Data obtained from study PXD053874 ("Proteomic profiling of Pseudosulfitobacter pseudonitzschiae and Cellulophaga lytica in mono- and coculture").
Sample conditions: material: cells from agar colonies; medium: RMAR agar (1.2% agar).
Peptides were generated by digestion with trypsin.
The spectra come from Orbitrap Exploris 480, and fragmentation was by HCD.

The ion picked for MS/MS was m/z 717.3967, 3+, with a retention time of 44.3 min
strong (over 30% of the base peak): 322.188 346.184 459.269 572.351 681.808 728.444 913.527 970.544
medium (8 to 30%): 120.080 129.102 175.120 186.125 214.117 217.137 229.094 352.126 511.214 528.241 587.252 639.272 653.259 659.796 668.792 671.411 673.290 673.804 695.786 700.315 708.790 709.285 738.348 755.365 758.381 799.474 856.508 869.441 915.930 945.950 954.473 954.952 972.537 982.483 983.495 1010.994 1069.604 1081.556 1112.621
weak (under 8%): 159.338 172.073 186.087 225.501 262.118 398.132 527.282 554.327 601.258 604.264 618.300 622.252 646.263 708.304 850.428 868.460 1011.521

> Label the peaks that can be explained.
175.120 -> y1, 346.184 -> y3, 459.269 -> y4, 572.351 -> y5, 671.411 -> y6, 728.444 -> y7, 799.474 -> y8, 856.508 -> y9, 913.527 -> y10, 970.544 -> y11, 1069.604 -> y12, 229.094 -> b3, 528.241 -> b6, 755.365 -> b9, 868.460 -> b10, 982.483 -> b12, 1081.556 -> b13, 398.132 -> b5-17, 511.214 -> b6-17, 639.272 -> b8-17, 738.348 -> b9-17, 850.428 -> b10-18, 172.073 -> internal-GN, 186.087 -> internal-GGA, 214.117 -> internal-GGV, 983.495 -> b12 iso1

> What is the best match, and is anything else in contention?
{"GGNGELGAVIGGVVGGGAGVLIGNR": "99%"}

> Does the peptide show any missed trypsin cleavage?
None were missed.